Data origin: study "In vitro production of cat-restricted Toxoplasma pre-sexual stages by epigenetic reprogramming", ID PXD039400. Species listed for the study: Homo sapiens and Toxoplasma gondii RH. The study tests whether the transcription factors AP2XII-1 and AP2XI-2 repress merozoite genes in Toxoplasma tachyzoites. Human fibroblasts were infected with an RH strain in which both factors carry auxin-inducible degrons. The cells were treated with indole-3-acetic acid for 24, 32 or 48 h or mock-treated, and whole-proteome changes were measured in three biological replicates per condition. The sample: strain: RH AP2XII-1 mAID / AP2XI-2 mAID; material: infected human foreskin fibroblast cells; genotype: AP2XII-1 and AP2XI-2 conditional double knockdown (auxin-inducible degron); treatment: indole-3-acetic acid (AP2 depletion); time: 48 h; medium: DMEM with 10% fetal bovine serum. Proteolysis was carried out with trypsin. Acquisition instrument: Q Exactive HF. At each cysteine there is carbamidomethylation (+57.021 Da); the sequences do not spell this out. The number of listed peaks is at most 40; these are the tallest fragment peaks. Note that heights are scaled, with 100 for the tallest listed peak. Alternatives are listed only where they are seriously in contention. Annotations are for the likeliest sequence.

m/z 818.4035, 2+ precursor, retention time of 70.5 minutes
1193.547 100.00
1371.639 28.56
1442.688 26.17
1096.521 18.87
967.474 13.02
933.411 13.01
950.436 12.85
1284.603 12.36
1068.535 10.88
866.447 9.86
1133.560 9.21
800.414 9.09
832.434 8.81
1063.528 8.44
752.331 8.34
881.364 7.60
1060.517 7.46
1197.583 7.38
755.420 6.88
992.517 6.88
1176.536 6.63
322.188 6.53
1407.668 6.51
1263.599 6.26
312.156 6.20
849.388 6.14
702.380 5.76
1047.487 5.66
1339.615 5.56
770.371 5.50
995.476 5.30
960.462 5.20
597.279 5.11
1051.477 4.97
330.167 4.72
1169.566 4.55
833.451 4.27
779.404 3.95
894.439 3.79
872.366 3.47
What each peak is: 322.188 y2; 752.331 y6; 881.364 y7; 1193.547 y10; 597.279 y10^2; 1407.668 y12; 330.167 b3; 755.420 b7; 1176.536 y10-NH3; 312.156 b3-H2O
Assignment: DITLPSKEGEEDFR, 90%
PTMs: none
Formula: C70H110N18O27
From protein: RecQ-mediated genome instability protein 1 (BN1205_087270, B9QPW3)
Measured neutral mass: 1634.792 Da
Order not fixed by the main ion series: D1-I2, P5-K7, G9-D12, F13-R14